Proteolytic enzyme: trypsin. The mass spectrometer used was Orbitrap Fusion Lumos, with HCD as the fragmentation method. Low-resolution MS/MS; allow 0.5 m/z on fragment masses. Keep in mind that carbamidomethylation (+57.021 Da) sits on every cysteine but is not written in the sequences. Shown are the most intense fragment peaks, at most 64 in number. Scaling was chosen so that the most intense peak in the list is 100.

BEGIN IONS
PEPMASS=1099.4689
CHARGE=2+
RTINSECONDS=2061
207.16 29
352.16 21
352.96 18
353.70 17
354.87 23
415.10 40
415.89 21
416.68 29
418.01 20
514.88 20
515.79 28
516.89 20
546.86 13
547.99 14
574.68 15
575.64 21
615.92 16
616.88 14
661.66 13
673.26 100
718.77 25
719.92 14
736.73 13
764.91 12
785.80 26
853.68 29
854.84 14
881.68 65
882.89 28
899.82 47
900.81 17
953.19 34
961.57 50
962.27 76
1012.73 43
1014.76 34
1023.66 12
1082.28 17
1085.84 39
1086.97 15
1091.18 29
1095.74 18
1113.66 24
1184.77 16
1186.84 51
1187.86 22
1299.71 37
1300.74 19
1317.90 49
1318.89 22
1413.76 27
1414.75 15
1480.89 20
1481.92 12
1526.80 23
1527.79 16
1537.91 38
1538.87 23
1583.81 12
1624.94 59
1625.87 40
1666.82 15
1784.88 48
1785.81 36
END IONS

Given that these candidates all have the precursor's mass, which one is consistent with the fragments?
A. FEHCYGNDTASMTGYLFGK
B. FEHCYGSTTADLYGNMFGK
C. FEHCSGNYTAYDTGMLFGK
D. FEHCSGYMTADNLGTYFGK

D = FEHCSGYMTADNLGTYFGK.

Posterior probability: 99%
Ion assignments: b(5) = 661.66 | y(7) = 785.80 | b(7) or y(8)-18 = 881.68 | y(8) = 899.82 | y(8) 13C = 900.81 | y(17)^2+ = 961.57 | b(8) = 1012.73 | y(9) = 1014.76 | y(10) = 1085.84 | y(10) 13C = 1086.97 | b(9)-18 = 1095.74 | b(9) = 1113.66 | b(10) = 1184.77 | y(11) = 1186.84 | y(11) 13C = 1187.86 | b(11) = 1299.71 | b(11) 13C = 1300.74 | y(12) = 1317.90 | y(12) 13C = 1318.89 | b(12) = 1413.76 | b(12) 13C = 1414.75 | y(13) = 1480.89 | y(13) 13C = 1481.92 | b(13) = 1526.80 | b(13) 13C = 1527.79 | y(14) = 1537.91 | y(14) 13C = 1538.87 | b(14) = 1583.81 | y(15) = 1624.94 | y(15) 13C = 1625.87 | b(15)-18 = 1666.82 | y(16) = 1784.88 | y(16) 13C = 1785.81